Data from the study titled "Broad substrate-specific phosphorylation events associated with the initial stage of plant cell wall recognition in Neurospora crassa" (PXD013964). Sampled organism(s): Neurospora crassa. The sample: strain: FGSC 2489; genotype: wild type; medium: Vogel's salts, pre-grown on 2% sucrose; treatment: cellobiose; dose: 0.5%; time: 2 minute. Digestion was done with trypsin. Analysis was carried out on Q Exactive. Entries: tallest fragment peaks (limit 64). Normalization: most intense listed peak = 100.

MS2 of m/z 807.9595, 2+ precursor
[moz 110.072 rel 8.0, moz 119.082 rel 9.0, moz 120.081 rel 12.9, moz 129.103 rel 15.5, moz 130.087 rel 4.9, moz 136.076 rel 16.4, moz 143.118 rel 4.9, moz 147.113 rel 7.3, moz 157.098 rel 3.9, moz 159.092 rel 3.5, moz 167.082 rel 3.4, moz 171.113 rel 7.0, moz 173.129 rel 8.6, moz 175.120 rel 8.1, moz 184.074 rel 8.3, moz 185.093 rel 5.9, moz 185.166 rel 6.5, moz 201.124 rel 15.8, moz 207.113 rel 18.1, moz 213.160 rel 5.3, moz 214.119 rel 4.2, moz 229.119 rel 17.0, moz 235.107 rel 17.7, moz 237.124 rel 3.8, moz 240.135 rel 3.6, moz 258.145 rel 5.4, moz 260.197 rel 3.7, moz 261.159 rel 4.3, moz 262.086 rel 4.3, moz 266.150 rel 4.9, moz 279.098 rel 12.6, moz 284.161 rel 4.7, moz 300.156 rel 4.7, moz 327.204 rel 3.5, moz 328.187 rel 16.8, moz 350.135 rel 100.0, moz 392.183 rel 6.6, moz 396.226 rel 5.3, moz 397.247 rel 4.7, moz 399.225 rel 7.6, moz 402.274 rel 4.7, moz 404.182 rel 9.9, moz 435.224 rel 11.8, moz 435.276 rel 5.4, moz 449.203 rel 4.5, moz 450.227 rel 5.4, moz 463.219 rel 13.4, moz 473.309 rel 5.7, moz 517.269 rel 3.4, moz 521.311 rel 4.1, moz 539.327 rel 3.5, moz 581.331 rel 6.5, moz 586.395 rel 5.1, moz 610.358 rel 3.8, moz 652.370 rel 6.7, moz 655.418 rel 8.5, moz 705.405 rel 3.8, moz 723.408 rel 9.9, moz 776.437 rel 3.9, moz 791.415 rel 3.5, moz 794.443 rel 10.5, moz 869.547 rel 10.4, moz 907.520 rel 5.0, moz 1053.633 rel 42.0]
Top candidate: AYDLVPSPSVLAAALK
Estimated probability: 0.99
PTMs: none | Error: +1.0 ppm | Bond coverage: 10 of 15 | Protein's organism: Neurospora crassa | Neutral mass: 1613.904 Da
Explained peaks: {"y1-18": 129.103, "y1-17": 130.087, "imm(Y)": 136.076, "y1": 147.113, "int PS-28": 157.098, "int PS-18": 167.082, "int PS": 185.093, "int LV-28": 185.166, "int DL-28": 201.124, "a2": 207.113, "int LV": 213.160, "int AAA": 214.119, "int DL": 229.119, "b2": 235.107, "y2": 260.197, "int VPS-18": 266.150, "int YD": 279.098, "int VPS": 284.161, "int LAAA": 327.204, "int DLV": 328.187, "b3": 350.135, "int YDL": 392.183, "int LVPS": 397.247, "y4": 402.274, "a4": 435.224, "y9^2": 435.276, "b4": 463.219, "y5": 473.309, "int PSPSVL": 581.331, "y6": 586.395, "y9": 869.547, "y11": 1053.633}